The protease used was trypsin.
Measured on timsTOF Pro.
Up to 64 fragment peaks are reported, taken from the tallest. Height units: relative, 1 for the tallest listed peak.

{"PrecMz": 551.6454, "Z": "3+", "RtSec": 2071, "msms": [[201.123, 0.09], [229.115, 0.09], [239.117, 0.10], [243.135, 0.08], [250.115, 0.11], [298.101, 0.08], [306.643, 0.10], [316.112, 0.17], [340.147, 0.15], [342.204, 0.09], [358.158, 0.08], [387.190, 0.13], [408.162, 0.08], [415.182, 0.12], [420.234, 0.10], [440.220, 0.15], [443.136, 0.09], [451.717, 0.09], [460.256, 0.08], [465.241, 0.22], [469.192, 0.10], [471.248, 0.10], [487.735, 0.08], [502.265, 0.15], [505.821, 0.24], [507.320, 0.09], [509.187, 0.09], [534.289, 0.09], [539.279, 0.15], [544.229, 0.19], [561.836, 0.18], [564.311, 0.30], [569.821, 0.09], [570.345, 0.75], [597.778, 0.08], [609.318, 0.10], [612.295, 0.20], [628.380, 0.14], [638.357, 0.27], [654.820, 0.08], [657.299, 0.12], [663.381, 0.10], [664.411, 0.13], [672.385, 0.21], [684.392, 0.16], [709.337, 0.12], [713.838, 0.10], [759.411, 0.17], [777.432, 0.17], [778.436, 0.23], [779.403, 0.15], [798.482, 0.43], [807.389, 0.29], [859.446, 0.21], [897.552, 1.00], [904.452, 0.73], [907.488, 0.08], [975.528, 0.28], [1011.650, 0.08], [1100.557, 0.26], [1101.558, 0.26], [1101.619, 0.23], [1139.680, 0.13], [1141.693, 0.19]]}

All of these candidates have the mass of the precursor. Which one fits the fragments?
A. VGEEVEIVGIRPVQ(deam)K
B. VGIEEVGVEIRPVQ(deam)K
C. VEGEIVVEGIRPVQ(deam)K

A fits best.

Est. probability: 0.95
Assigned peaks: 628.380 is y5 | 798.482 is y7 | 897.552 is y8 | 505.821 is y9(2+) | 1139.680 is y10 | 570.345 is y10(2+) | 684.392 is y12(2+) | 777.432 is y14(2+) | 415.182 is b4 | 561.836 is y10-NH3(2+) | 387.190 is a4 | 298.101 is int GEE-H2O | 316.112 is int GEE | 342.204 is int VEI | 471.248 is int EVEI